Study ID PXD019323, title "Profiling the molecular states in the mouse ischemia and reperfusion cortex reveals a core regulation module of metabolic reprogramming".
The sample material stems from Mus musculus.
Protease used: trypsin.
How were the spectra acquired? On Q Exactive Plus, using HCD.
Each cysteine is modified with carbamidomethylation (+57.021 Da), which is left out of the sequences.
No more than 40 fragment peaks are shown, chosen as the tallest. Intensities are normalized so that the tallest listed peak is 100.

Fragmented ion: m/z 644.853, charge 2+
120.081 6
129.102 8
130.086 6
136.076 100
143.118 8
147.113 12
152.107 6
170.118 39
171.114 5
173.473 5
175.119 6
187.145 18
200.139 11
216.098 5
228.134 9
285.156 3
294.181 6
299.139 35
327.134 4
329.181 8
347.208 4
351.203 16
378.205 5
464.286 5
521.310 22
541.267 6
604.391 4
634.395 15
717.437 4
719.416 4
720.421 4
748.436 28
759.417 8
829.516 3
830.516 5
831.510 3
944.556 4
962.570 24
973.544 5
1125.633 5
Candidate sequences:
1. YYK[hydroxyisobutyryl]NIGLGFK, fairly high, 90%
Modified residues: hydroxyisobutyrylation on K3 | Molecular formula: C63H93N13O16 | Calculated mass: 1287.6863 Da | Intensity explained: 73% | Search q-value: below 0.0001 | Observed mass: 1287.691 Da | Order taken from the database: none
Identified fragments:
120.081  imm. F
129.102  y1-H2O
130.086  y1-NH3
136.076  imm. Y
143.118  IG-CO internal
147.113  y1
171.114  IG internal
200.139  NI-CO internal
228.134  NI internal
285.156  NIG internal
294.181  y2
299.139  a2
327.134  b2
329.181  K[hydroxyisobutyryl]N internal
351.203  y3
378.205  YK[hydroxyisobutyryl] internal
464.286  y4
521.310  y5
541.267  b3
634.395  y6
748.436  y7
962.570  y8
1125.633  y9